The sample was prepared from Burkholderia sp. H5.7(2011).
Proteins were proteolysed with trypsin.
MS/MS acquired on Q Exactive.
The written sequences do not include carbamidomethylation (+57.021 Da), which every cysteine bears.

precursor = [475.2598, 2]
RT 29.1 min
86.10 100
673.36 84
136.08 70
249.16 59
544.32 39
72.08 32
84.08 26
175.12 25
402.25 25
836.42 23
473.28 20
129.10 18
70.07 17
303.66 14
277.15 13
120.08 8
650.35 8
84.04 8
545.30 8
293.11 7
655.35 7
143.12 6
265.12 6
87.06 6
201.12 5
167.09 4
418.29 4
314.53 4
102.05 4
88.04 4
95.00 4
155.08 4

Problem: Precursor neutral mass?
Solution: 948.505 Da, the result of (m/z minus 1.00728) times 2.

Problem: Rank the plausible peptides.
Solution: LYEAAGIGR (confidence 99%)

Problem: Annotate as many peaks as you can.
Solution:
86.10,immonium L/I
673.36,y7
136.08,immonium Y
249.16,a2
544.32,y6
175.12,y1
402.25,y4
836.42,y8
473.28,y5
277.15,b2
84.04,immonium E-H2O
293.11,internal YE
655.35,y7-H2O
265.12,internal YE-CO
102.05,immonium E

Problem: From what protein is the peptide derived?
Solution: Transaldolase (tal, A0AAU8UHZ5, Burkholderia ubonensis), residues 112 to 120; the same sequence is also encoded elsewhere (other genes: 1).

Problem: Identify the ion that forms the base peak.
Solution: Ion: immonium L/I. m/z: 86.10. Corresponds to the immonium ion of leucine or isoleucine.

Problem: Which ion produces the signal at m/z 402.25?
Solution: The peak at m/z 402.25 is assigned to y4, which represents the last 4 residues (GIGR), charge 1+.